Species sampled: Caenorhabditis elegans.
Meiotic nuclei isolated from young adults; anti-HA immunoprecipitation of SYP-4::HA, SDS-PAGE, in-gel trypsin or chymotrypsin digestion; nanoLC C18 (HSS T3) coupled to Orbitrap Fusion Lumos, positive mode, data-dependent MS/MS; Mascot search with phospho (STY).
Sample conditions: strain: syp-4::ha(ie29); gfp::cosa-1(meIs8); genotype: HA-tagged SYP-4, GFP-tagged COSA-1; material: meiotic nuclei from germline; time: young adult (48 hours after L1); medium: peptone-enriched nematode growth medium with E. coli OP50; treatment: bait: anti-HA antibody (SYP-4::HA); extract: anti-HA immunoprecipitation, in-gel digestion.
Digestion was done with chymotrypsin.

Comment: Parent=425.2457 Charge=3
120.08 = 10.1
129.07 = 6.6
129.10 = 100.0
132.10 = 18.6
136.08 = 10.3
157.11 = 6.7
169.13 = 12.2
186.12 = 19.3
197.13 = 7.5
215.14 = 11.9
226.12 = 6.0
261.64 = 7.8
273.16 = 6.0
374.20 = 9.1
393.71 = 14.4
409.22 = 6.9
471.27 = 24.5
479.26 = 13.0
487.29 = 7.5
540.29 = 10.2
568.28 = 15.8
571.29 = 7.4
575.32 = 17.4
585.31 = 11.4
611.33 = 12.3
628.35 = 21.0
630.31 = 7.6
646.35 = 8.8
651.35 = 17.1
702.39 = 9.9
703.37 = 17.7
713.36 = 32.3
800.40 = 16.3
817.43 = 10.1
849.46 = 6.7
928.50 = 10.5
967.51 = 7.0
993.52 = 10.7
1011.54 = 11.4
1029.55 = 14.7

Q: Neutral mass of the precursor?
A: In daltons, 1272.715, from (m/z − 1.00728) × 3.

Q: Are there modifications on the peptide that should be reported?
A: No, none to report.

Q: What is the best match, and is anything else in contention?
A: RKEGNASGKTLL
Est. probability: 0.99
Lower-ranked matches: nothing close

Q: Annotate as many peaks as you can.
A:
471.27	b4
132.10	y1
800.40	b8
568.28	b5-NH3
1029.55	b10
1011.54	b10-H2O
585.31	b5
928.50	b9
374.20	internal-SGKT
273.16	internal-SGK

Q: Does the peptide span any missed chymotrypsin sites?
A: 1 (after L11).